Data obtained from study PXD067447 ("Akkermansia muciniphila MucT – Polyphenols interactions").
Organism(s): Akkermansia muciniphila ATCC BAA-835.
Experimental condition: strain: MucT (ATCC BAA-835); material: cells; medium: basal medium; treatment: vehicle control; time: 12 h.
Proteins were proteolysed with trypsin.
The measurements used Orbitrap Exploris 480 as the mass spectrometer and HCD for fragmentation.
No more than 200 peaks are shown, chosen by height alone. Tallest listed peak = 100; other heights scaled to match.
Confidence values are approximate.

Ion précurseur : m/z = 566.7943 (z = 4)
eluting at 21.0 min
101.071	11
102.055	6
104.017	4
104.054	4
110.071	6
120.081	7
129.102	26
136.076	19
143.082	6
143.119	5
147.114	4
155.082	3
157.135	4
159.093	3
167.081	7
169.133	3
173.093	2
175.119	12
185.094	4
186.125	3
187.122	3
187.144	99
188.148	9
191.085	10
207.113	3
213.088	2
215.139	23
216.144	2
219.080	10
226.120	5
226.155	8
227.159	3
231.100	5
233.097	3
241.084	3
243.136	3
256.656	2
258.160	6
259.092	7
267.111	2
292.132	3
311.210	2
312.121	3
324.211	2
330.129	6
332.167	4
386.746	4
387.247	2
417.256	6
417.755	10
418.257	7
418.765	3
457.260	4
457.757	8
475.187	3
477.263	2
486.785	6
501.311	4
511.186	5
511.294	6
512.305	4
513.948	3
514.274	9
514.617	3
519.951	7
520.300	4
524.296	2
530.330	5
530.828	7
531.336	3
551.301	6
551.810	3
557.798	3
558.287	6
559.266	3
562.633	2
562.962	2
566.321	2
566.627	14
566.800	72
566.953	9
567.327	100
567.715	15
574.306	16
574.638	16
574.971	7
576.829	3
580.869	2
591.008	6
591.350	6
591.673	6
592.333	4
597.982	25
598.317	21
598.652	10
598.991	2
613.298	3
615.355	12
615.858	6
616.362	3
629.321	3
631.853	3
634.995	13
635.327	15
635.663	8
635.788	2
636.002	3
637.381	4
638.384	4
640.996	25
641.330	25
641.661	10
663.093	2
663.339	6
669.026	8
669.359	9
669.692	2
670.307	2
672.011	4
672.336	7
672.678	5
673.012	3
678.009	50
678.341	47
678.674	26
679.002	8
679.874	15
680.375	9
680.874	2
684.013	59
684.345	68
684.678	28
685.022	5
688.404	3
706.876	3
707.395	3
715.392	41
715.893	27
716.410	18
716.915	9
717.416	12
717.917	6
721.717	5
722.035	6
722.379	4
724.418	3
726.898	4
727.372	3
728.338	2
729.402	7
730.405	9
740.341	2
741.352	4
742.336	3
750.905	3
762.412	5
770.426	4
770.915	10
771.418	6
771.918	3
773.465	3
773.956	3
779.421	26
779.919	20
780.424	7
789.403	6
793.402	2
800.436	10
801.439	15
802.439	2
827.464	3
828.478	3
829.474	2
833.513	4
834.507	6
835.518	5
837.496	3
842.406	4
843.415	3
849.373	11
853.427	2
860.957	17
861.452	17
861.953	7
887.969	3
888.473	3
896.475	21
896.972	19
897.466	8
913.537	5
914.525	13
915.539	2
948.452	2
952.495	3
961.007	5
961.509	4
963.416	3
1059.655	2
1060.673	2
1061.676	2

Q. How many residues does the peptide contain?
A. 19 residues in total.

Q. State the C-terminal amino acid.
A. Arginine (R).

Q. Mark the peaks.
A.
y1	175.119
y6 2+	386.746
y6 3+	258.160
y8 2+	486.785
y9 2+	551.301
y10 2+	615.355
y11 2+	679.874
y12 2+	715.392
y12 3+	477.263
y13 2+	779.421
y13 3+	519.951
y14 2+	860.957
y14 3+	574.306
y15 2+	896.475
y15 3+	597.982
y16 2+	961.007
y16 3+	640.996
y17 3+	684.013
y18 3+	721.717
b2	215.139
y4-NH3	514.274
y12-NH3 2+	706.876
y13-H2O 2+	770.426
y13-NH3 2+	770.915
y15-NH3 2+	887.969
y16-NH3 2+	952.495
a2	187.144
internal EE-CO	231.100
internal EE-H2O	241.084
internal LE	243.136
internal EE	259.092
internal YQ	292.132
internal EEA-H2O	312.121
internal EEA	330.129
immonium Q	101.071
immonium E	102.055
immonium Y	136.076
a2 iso1	188.148
b2 iso1	216.144
y6 2+ iso1	387.247
y14 3+ iso1	574.638
y14 3+ iso2	574.971
y15 3+ iso1	598.317
y15 3+ iso2	598.652
y15 3+ iso3	598.991
y10 2+ iso1	615.858
y10 2+ iso2	616.362
y16 3+ iso1	641.330
y16 3+ iso2	641.661
y11 2+ iso1	680.375
y11 2+ iso2	680.874
y17 3+ iso1	684.345
y17 3+ iso2	684.678
y12 2+ iso1	715.893
y13-NH3 2+ iso1	771.418
y13-NH3 2+ iso2	771.918
y13 2+ iso1	779.919
y13 2+ iso2	780.424
y14 2+ iso1	861.452
y14 2+ iso2	861.953
y15-NH3 2+ iso1	888.473
y15 2+ iso1	896.972
y15 2+ iso2	897.466
y16 2+ iso1	961.509

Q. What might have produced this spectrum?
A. TLEEAYQAEKEAELKRAER
Match probability: 99%
Also possible: -

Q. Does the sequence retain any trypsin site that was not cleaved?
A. Yes; the enzyme missed 3, after K10, K15 and R16.

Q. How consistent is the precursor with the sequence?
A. theoretical_mz=566.7934; error=+1.6 ppm.

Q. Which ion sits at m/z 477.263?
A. m/z 477.263 is y12 3+: the last 12 residues (AEKEAELKRAER), charge 3+.